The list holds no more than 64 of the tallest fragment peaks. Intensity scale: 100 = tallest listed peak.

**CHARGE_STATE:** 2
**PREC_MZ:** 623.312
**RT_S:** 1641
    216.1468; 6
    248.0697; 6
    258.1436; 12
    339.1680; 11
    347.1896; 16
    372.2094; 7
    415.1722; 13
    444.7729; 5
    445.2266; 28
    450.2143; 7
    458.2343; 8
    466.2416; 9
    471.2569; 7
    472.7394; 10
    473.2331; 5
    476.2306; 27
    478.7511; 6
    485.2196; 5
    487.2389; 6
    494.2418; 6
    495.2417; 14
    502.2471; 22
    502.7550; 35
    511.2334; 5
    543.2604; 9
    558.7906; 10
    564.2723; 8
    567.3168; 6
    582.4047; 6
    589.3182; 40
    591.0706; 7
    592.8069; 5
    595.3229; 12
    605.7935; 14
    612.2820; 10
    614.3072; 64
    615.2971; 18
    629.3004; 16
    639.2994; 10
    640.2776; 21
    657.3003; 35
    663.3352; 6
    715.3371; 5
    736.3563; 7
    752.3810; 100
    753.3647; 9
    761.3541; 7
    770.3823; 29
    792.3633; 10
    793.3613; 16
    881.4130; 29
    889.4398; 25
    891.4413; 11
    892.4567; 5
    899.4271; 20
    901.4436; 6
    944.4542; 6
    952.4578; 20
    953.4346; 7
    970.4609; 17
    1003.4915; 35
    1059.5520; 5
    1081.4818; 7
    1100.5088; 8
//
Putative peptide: ELNHYLEAEK (secure)
Formula: C55H84N14O19 | Monoisotopic mass: 1244.6037 Da | Matched intensity: 67% | Bond coverage: 8 of 9 | From protein: Rab GTPase-binding effector protein 1 (RABEP1, Q15276) | Residues: 219-228 | Species: Homo sapiens | Measured neutral mass: 1244.609 Da
Assigned peaks: y2-18 = 258.1436, b3-18 = 339.1680, y3 = 347.1896, internal NHY = 415.1722, y7^2 = 445.2266, b7^2 = 450.2143, a4 = 466.2416, y4 = 476.2306, b4 = 494.2418, y8^2 = 502.2471, y9^2 = 558.7906, y5 = 589.3182, precursor-18^2 = 614.3072, a5 = 629.3004, b5-18 = 639.2994, b5-17 = 640.2776, b5 = 657.3003, y6 = 752.3810, b6-17 = 753.3647, b6 = 770.3823, b7-18 = 881.4130, y7 = 889.4398, b7 = 899.4271, b8-18 = 952.4578, b8-17 = 953.4346, b8 = 970.4609, y8 = 1003.4915, b9-18 = 1081.4818

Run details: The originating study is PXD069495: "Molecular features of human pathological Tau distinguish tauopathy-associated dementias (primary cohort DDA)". The origin of the sample is Homo sapiens. Pathological Tau was isolated from post-mortem brains of people with different tauopathies (Alzheimer disease, familial AD, chronic traumatic encephalopathy, corticobasal degeneration, Pick's disease, progressive supranuclear palsy, dementia with Lewy bodies) and healthy controls to map disease-specific post-translational modifications. This subset holds data-dependent acquisition runs of sarkosyl-insoluble Tau fractions from Alzheimer disease and chronic traumatic encephalopathy cases. Sample conditions: material: cerebral cortex; clinical group: Alzheimer disease; extract: sarkosyl-insoluble fraction. enzyme=trypsin. Measured on timsTOF Pro.